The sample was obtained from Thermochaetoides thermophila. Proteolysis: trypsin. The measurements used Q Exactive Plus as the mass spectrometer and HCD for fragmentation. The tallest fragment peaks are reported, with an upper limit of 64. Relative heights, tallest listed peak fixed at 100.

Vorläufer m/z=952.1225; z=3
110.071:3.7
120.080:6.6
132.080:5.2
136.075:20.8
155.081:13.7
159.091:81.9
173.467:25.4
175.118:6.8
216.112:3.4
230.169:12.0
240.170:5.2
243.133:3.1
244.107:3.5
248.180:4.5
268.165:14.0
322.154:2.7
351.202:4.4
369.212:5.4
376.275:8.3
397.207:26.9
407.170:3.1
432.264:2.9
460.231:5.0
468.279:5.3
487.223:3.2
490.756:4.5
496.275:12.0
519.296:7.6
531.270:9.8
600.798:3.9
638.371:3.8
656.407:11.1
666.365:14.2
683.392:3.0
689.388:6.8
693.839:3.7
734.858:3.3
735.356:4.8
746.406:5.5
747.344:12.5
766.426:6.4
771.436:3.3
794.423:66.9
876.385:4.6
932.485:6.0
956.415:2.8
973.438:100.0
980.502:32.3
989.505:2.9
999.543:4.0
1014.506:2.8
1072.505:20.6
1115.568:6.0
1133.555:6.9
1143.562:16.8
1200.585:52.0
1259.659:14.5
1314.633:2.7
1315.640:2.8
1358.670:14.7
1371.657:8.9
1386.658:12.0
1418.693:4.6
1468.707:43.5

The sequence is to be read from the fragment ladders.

Precursor m/z 952.1225 at 3+ works out to 2853.346 Da neutral mass.

y series (read from the C-terminus; start 19.018, water plus a proton):
y1 175.118: +156.100 = R
y? 460.231: +285.113 = an open gap
y? 531.270: +71.039 = A
y? 747.344: +216.074 = tentatively D + T, or E + S, order unknown
y? 876.385: +129.041 = E
y? 973.438: +97.053 = P
y? 1072.505: +99.067 = V
y? 1314.633: +242.128 = tentatively E + L/I, order unknown
y? 1371.657: +57.024 = G
y? 1468.707: +97.050 = P
Taking the last y ion from MH+ leaves 1385.65 = an open gap

b series, reading in from the N-terminus, initial value a proton (1.007):
b2 432.264: +431.257 = tentatively A + M, or T + T, after taking off the terminal +229.16, order unknown
b3 519.296: +87.032 = S
b4 666.365: +147.069 = F
b5 794.423: +128.058 = Q
b6 980.502: +186.079 = W
b7 1143.562: +163.060 = Y
b8 1200.585: +57.023 = G
b9 1386.658: +186.073 = W

From these steps alone: [gap 431.257]SFQWYGWPG[gap 242.128]VPE[gap 216.074]A[gap 285.113]R.

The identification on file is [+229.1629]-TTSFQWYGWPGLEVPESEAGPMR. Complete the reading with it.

[+229.1629]-TT accounts for the 431.257 gap (calc. 431.258).
LE accounts for the 242.128 gap (calc. 242.127).
SE accounts for the 216.074 gap (calc. 216.075).
GPM accounts for the 285.113 gap (calc. 285.115).
Its calculated mass is 2853.364 Da, and the precursor gives 2853.346.

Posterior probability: 0.99
Marked peaks: 120.080 (imm F), 136.075 (imm Y), 155.081 (int PG), 159.091 (imm W), 175.118 (y1), 216.112 (int GW-CO), 230.169 (cleaved tag), 243.133 (int LE), 244.107 (int GW), 268.165 (int PGL), 397.207 (int PGLE), 407.170 (int WYG), 432.264 (b2), 460.231 (y4), 487.223 (y9++), 496.275 (int PGLEV), 519.296 (b3), 531.270 (y5), 638.371 (a4), 666.365 (b4), 734.858 (y14++), 735.356 (y14++ M+1), 747.344 (y7), 766.426 (a5), 794.423 (b5), 876.385 (y8), 956.415 (y9-NH3), 973.438 (y9), 980.502 (b6), 1072.505 (y10), 1115.568 (a7), 1143.562 (b7), 1200.585 (b8), 1314.633 (y12), 1315.640 (y12 M+1), 1358.670 (a9), 1371.657 (y13), 1386.658 (b9), 1468.707 (y14)